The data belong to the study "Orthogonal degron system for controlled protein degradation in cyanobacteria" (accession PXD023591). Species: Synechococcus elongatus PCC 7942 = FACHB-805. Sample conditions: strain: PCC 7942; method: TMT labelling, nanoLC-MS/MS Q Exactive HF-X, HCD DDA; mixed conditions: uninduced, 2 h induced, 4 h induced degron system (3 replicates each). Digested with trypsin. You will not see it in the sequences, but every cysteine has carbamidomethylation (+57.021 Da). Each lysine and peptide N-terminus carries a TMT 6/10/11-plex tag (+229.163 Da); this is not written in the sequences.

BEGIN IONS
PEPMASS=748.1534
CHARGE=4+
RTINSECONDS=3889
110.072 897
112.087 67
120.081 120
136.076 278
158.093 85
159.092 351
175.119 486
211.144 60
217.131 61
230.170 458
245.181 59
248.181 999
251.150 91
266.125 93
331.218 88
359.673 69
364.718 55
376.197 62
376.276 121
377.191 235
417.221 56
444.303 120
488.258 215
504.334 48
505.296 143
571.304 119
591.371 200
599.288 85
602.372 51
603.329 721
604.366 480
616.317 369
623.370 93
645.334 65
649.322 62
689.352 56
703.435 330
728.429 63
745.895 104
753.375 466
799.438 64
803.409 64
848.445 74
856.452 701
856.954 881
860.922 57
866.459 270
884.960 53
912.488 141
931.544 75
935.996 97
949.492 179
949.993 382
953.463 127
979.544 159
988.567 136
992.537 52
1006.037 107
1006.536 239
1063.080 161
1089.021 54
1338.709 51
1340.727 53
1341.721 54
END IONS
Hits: {"TLFHAGIDRQEVDWLLLHQANQR": "confident"}
Modifications: only the fixed ones
Molecular formula: C131[13C]4H210N39[15N]O37
Theoretical neutral mass: 2988.5885 Da
Precursor mass error: -1.3 ppm
Explained intensity: 60%
Bond coverage: 13 of 22
Protein match: Beta-ketoacyl-[acyl-carrier-protein] synthase III (fabH, Q31N84)
Location: 241-263
Species: Synechococcus elongatus
Residues the ladder does not order: A5-D13, N21-Q22
Peak assignments: 110.072 imm(H); 112.087 imm(R-NH3); 120.081 imm(F); 158.093 y1-NH3; 159.092 imm(W); 175.119 y1; 230.170 intact tag; 251.150 int(LH); 266.125 int(HQ); 331.218 b1; 364.718 b4^2; 377.191 y6^2; 417.221 y3; 444.303 b2; 488.258 y4; 571.304 b13^3; 591.371 b3; 599.288 y5-NH3; 616.317 y5; 728.429 b4; 753.375 y6; 856.452 b13^2; 856.954 b13^2+i; 866.459 y7; 949.492 b14^2; 949.993 b14^2+i; 979.544 y8; 1006.037 b15^2; 1006.536 b15^2+i
Another precursor seems to contribute: GFAVVLDGVNADDLGDHRPGLQAAAER (4+, m/z 748.89): 505.296 b3; 604.366 b4; 645.334 y6; 703.435 b5; 912.488 y9; 931.544 b7; 988.567 b8